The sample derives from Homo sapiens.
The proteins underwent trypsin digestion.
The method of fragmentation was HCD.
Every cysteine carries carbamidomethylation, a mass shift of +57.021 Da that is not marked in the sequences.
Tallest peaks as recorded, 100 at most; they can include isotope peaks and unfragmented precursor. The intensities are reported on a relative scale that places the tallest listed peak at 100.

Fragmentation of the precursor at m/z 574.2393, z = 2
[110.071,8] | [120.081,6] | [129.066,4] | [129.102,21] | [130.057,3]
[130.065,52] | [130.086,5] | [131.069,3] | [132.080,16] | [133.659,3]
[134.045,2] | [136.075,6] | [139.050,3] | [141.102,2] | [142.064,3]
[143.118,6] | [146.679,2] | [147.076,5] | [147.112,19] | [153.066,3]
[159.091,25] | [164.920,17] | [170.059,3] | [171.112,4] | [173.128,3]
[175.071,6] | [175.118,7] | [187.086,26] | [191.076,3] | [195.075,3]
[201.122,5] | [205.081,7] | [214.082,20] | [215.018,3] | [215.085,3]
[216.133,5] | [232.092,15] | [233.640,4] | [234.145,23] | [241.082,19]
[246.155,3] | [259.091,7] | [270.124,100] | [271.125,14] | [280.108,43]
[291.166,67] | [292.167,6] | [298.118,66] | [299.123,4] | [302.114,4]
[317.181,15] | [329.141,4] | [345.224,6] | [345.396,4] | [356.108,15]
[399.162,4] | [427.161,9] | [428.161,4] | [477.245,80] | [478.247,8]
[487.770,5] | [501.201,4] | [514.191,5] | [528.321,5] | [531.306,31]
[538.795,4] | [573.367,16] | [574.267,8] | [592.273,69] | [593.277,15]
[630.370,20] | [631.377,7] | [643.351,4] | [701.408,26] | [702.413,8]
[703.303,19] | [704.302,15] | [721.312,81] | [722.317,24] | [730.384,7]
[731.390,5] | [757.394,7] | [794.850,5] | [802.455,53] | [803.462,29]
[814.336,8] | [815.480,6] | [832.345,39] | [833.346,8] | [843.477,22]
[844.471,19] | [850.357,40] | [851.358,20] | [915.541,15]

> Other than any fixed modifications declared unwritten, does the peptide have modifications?
Yes, record cyclisation to pyroglutamate on the N-terminus.

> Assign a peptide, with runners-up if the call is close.
* [Gln->pyro-Glu]-QWEEDWGSK (confidence 0.99)

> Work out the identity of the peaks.
129.102: y1-H2O; 130.086: y1-NH3; 147.112: y1; 159.091: immonium W; 216.133: y2-H2O; 234.145: y2; 241.082: internal EE-H2O; 259.091: internal EE; 270.124: a2; 271.125: a2 13C; 280.108: b2-H2O; 291.166: y3; 292.167: y3 13C; 298.118: b2; 299.123: b2 13C; 302.114: internal DW; 399.162: a3; 427.161: b3; 428.161: b3 13C; 477.245: y4; 478.247: y4 13C; 592.273: y5; 593.277: y5 13C; 703.303: y6-H2O; 704.302: y6-H2O 13C; 721.312: y6; 722.317: y6 13C; 832.345: y7-H2O; 833.346: y7-H2O 13C; 850.357: y7; 851.358: y7 13C

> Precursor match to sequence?
Calculated m/z 574.2382 implies an error of +2.0 ppm.